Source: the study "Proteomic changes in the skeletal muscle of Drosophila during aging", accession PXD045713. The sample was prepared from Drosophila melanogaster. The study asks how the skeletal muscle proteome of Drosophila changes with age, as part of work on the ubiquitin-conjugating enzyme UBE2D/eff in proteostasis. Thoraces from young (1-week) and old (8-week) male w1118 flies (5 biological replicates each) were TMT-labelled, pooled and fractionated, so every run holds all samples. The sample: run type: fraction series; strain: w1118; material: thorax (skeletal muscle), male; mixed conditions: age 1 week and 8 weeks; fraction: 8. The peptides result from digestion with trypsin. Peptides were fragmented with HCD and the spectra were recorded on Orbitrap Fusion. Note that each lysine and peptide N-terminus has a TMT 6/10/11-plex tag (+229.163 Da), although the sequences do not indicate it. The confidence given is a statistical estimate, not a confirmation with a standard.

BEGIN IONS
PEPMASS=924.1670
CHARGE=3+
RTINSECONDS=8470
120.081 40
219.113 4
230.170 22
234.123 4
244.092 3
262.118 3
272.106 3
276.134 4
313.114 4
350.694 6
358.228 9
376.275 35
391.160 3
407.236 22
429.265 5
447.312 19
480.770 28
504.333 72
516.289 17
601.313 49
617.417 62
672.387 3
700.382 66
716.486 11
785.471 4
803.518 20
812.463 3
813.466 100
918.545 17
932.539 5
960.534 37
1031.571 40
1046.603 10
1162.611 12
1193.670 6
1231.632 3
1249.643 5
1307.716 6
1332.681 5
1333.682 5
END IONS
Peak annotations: b6 813.466; y3 504.333; b5 700.382; y4 617.417; b4 601.313; b8 1031.571; Imm-F 120.081; b7 960.534; y1 376.275; cleaved tag 230.170; y6 803.518; y2 447.312; y7 918.545; b9 1162.611; y5 716.486; y8 1046.603; b1 358.228; y9 1193.670; y10 1307.716; b2 429.265; b11-H2O isotope 1333.682; a7 932.539; b10 1249.643; b11-H2O 1332.681; NF-CO internal 234.123; a6 785.471; FQ internal 276.134; FA internal 219.113; FQD internal 391.160; NF internal 262.118; QD internal 244.092; b10-H2O 1231.632; a5 672.387
Call: QAGDVLFAMSTLNFQDSVLGAK
Estimated confidence: 99%
PTMs: only the fixed ones
Matched intensity: 89%
Backbone bonds with an ion: 19 of 21
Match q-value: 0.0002
Source protein: GH07286p (Dmel\CG13850, Q9VD14)
Organism: Drosophila melanogaster
Observed mass: 2769.479 Da
Order not fixed by the main ion series: G3-D4, T11-L12